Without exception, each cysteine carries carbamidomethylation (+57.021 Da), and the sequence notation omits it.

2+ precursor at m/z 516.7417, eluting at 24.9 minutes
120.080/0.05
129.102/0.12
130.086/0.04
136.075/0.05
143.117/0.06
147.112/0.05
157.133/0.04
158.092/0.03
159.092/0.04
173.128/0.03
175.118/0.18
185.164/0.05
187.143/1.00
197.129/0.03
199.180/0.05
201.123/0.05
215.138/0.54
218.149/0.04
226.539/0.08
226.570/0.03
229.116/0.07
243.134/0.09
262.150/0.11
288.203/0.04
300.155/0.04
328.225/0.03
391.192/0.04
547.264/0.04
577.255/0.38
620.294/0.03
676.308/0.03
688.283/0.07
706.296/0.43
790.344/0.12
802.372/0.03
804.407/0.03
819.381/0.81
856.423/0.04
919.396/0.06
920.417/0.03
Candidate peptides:
* LENEGWER [98%]
Calculated monoisotopic mass: 1031.4672 Da | Explained intensity: 23% | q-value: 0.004 | Neutral mass: 1031.469 Da | Order not shown by the fragments: G5-E7
Peak annotations:
120.080/0.05 unknown
129.102/0.12 unknown
130.086/0.04 unknown
136.075/0.05 unknown
143.117/0.06 unknown
147.112/0.05 unknown
157.133/0.04 unknown
158.092/0.03 y1-17
159.092/0.04 imm(W)
173.128/0.03 unknown
175.118/0.18 y1
185.164/0.05 unknown
187.143/1.00 unknown
197.129/0.03 unknown
199.180/0.05 unknown
201.123/0.05 unknown
215.138/0.54 a2
218.149/0.04 unknown
226.539/0.08 unknown
226.570/0.03 unknown
229.116/0.07 unknown
243.134/0.09 b2
262.150/0.11 unknown
288.203/0.04 unknown
300.155/0.04 unknown
328.225/0.03 unknown
391.192/0.04 unknown
547.264/0.04 y4
577.255/0.38 unknown
620.294/0.03 unknown
676.308/0.03 y5
688.283/0.07 unknown
706.296/0.43 unknown
790.344/0.12 y6
802.372/0.03 unknown
804.407/0.03 unknown
819.381/0.81 unknown
856.423/0.04 unknown
919.396/0.06 y7
920.417/0.03 unknown
Probably co-isolated: TLLEGEESR, 2+, precursor 517.26. Ions: y2 262.150, b3 328.225, y3 391.192, y5 577.255, y6 706.296, y7 819.381

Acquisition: Proteins recovered from the wall material of a royal tomb were analysed by metaproteomics, without prior assumptions, to identify proteins and their taxonomic origins and so reconstruct the materials used in consecration rituals. One wall sample was prepared with short or long SDS-PAGE migration, with or without cysteine-modifying reagents. Conditions of this sample: material: tomb wall material. Proteolytic enzyme: trypsin. What were the spectra measured on? Orbitrap Exploris 480.